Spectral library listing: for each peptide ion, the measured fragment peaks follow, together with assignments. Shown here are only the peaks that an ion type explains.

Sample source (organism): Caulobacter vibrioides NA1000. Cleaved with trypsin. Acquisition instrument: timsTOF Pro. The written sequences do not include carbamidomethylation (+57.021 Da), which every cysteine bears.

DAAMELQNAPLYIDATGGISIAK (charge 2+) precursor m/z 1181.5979
productMz=389.153; i=10; label=b4
productMz=418.264; i=21; label=y4
productMz=485.231; i=8; label=internal-ELQN
productMz=518.187; i=38; label=b5
productMz=631.272; i=46; label=b6
productMz=645.385; i=21; label=y7
productMz=745.408; i=8; label=y15^2
productMz=759.327; i=26; label=b7
productMz=817.463; i=15; label=y9
productMz=873.377; i=25; label=b8
productMz=927.381; i=15; label=b9-NH3
productMz=944.412; i=100; label=b9
productMz=1088.558; i=8; label=y21^2
productMz=1154.546; i=8; label=b11
productMz=1418.788; i=25; label=y14
productMz=1845.021; i=27; label=y18
Estimated probability: 0.99